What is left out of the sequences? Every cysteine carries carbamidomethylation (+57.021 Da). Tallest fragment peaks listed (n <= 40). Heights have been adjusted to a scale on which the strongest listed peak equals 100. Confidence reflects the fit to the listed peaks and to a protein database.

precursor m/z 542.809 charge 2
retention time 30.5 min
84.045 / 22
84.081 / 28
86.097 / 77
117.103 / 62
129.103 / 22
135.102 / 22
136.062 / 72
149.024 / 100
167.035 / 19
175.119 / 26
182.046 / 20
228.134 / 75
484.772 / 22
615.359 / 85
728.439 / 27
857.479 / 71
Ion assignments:
mz,ion
84.045,imm. E-H2O
86.097,imm. L/I
175.119,y1+
228.134,b2+
615.359,y5+
728.439,y6+
857.479,y7+
Peptide: VQEIAQQIR
Certainty: high, 99%
Mods: none
Elemental formula: C46H81N15O15
Explained intensity: 51%
Cleavages seen: 4 of 8
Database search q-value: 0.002
Precursor neutral mass: 1083.603 Da
Order taken from the database: V1-Q2, A5-I8

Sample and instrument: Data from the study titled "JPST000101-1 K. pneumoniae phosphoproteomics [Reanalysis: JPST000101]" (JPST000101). This sample is of Klebsiella pneumoniae origin. The sample: extract: phosphopeptide enrichment. Digestion protease: trypsin. Analysis was carried out on TripleTOF 5600.